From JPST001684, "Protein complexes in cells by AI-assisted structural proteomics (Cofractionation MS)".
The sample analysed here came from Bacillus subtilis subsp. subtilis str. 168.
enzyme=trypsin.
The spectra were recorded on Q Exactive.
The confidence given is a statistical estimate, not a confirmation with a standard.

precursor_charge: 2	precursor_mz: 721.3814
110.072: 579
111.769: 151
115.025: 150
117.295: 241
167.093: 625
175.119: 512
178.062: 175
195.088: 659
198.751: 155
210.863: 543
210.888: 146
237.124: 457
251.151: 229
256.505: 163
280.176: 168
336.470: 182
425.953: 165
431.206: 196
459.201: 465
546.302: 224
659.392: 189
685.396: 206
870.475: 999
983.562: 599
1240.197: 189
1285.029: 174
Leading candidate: TYGHLNASVNPLR [very likely]
Mods: none; Precursor error: +0.6 ppm; Explained intensity: 65%; Backbone bonds with an ion: 4 of 12; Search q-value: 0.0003; Source protein: 2-oxoglutarate dehydrogenase E1 component (odhA, P23129); Residues: 87-99; Residues the ladder does not order: T1-H4, N6-A7, S8-L12
Peaks accounted for: 110.072 is imm(H), 167.093 is GH-CO internal, 175.119 is y1, 195.088 is GH internal, 237.124 is a2, 251.151 is HL internal, 431.206 is a4, 459.201 is b4, 685.396 is y6, 870.475 is y8, 983.562 is y9